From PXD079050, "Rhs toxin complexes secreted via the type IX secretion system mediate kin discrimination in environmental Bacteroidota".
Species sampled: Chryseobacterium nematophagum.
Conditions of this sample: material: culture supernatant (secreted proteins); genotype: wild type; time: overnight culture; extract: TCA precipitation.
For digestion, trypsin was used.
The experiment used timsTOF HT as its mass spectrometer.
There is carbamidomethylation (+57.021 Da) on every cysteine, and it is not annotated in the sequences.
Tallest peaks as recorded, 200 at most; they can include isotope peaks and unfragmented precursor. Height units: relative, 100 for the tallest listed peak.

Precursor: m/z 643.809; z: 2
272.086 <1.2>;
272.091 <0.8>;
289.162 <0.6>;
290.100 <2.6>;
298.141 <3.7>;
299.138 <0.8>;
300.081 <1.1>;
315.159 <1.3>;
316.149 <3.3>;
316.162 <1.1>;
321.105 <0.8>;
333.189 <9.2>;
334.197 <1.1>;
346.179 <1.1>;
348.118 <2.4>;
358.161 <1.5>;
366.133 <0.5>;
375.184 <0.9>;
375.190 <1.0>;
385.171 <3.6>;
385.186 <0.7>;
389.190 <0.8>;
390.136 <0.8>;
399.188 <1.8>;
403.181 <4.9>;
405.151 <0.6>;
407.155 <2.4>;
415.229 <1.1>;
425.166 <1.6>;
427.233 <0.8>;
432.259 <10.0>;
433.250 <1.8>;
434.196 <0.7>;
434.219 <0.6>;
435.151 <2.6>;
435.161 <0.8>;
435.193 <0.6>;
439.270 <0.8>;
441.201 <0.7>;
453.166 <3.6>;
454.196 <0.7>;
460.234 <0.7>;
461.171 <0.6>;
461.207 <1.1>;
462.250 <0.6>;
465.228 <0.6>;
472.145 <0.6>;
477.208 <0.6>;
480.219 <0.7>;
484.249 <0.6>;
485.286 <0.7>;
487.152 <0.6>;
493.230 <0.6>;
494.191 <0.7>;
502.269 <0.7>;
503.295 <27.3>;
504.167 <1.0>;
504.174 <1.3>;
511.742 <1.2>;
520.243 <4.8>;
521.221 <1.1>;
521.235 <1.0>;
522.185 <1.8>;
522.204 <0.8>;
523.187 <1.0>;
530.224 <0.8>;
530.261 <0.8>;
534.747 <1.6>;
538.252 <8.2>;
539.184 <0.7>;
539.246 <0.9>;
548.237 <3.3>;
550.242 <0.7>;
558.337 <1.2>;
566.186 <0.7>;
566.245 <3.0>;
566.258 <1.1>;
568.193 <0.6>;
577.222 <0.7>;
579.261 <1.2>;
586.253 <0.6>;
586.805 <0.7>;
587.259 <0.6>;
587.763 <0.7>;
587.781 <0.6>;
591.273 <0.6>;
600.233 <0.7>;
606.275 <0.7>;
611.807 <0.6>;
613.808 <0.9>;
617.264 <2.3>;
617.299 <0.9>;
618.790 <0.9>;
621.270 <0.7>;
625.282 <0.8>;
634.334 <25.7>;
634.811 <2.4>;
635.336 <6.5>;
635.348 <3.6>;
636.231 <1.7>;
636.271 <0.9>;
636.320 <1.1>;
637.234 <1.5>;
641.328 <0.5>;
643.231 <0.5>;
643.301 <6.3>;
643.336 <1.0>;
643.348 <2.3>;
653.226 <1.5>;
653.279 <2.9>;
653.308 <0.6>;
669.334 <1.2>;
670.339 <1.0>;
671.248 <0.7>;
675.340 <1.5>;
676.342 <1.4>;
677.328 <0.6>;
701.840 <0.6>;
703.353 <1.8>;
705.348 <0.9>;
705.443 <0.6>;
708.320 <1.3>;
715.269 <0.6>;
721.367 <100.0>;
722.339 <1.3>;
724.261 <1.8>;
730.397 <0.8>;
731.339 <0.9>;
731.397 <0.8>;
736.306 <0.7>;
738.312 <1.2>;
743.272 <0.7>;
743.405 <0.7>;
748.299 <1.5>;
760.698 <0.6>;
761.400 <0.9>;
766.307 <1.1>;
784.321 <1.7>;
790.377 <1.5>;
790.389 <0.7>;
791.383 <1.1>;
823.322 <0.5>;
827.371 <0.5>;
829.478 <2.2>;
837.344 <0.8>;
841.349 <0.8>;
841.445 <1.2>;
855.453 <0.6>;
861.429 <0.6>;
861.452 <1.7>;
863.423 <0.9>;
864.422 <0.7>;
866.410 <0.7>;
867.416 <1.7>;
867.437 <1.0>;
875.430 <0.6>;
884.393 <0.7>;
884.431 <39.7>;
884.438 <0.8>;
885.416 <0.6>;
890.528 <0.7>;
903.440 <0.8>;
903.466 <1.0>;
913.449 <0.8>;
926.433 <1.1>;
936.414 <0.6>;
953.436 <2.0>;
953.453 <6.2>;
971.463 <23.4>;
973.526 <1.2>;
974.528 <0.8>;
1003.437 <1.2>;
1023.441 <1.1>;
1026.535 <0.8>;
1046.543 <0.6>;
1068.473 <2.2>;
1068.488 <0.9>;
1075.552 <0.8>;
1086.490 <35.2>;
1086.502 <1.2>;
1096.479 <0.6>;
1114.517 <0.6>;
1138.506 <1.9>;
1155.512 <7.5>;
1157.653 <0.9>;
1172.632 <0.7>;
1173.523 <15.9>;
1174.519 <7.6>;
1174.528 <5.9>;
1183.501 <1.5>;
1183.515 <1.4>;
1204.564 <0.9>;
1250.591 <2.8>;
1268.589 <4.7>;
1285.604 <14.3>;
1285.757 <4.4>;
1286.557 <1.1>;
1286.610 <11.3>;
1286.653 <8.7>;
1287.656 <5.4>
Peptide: LSDSYSMAVTGR
Match confidence: 99%
PTMs: none | Share of listed intensity explained: 66% | Backbone bonds with an ion: 9 of 11 | Protein match: Type IX secretion system protein PorV domain-containing protein (D1631_08170, A0A3M7LDE2) | Residues: 155-166 | Protein's organism: Chryseobacterium nematophagum | Neutral mass: 1285.603 Da | Residues whose order the peaks leave open: T10-R12
What each peak is:
y3 333.189
y4 432.259
y5 503.295
y6 634.334
y7 721.367
y8 884.431
y9 971.463
y10 1086.490
y11 1173.523
y11^2 587.259
b3 316.149
b4 403.181
b5 566.245
b6 653.279
b7 784.321
y4-17 415.229
y5-18 485.286
y7-18 703.353
y9-18 953.453
y10-18 1068.473
y10-18^2 534.747
y11-18 1155.512
b3-18 298.141
b4-18 385.171
b5-18 548.237
b7-18 766.307
b8-18 837.344
b9-18 936.414
a4 375.190
a5 538.252
a6 625.282
prec 1286.610
SDS-18 internal 272.086
SDS internal 290.100
DSY-18 internal 348.118
DSY internal 366.133
SDSY internal 453.166
y11^2 isotope 587.763
y6 isotope 635.336
y11 isotope 1174.519
y11 isotope 1174.528